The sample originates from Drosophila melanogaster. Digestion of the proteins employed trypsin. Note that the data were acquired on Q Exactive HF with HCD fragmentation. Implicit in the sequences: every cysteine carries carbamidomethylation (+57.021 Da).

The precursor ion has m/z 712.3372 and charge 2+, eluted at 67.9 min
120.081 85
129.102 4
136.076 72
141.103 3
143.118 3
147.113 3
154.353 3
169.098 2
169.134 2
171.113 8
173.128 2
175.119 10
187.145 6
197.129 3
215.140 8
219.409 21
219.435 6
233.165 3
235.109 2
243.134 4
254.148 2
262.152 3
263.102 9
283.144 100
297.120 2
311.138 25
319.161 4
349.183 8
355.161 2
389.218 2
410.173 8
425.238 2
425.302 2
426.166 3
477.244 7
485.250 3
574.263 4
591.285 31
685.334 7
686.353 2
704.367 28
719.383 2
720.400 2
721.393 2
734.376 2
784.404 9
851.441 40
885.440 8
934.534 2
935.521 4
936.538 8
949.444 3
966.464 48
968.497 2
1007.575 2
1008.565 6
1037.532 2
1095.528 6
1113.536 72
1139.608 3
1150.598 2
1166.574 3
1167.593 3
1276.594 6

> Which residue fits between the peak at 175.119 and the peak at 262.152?
Peak-to-peak difference 87.033; matches serine (S), residue mass 87.032.

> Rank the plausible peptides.
FYFDFLNQSSR 99%

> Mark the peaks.
120.081: imm. F, 136.076: imm. Y, 175.119: y1, 235.109: int. FD-CO, 262.152: y2, 263.102: int. FD, 283.144: a2, 311.138: b2, 349.183: y3, 410.173: int. FDF, 426.166: int. YFD, 477.244: y4, 574.263: y5-NH3, 591.285: y5, 686.353: y6-H2O, 704.367: y6, 851.441: y7, 949.444: y8-NH3, 966.464: y8, 1095.528: y9-H2O, 1113.536: y9, 1276.594: y10

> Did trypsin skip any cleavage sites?
Missed cleavages: none.

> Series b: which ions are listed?
b2.